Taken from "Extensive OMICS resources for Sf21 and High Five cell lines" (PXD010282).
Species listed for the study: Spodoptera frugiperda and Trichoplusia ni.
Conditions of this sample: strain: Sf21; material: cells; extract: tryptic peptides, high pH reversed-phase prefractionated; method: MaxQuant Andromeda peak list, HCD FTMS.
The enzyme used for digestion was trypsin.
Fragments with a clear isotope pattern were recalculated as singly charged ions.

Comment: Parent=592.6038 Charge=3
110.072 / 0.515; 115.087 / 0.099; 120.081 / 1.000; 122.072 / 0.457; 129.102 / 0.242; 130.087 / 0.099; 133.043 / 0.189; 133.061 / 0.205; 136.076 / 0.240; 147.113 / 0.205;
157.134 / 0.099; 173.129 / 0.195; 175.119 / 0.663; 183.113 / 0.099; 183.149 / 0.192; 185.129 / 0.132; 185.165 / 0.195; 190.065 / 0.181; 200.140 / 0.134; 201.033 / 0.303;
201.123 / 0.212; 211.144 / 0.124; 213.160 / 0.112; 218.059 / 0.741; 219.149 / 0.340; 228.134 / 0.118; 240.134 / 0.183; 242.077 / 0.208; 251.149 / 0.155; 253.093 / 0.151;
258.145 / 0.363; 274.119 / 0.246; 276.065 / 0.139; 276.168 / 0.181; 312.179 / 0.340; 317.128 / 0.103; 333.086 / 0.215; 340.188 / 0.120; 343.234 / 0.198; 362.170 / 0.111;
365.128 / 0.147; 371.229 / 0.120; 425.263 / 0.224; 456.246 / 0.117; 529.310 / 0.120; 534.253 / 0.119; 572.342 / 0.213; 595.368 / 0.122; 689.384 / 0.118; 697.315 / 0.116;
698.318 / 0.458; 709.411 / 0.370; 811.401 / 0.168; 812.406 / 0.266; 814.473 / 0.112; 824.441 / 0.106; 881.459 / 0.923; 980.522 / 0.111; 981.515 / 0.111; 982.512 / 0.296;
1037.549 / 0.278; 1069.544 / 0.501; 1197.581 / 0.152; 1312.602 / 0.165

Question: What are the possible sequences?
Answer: GC(cam)FVDC(cam)GVGDNGLIHR (prob. 99%)

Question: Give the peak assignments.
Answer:
175.119,y1
312.179,y2
425.263,y3
595.368,y5
709.411,y6
824.441,y7
881.459,y8
980.522,y9
1037.549,y10
1197.581,y11
1312.602,y12
218.059,b2
365.128,b3
190.065,a2
317.128,internal C(cam)GV
333.086,internal DC(cam)G
362.170,internal FVD
110.072,immonium H
120.081,immonium F
133.043,immonium C(cam)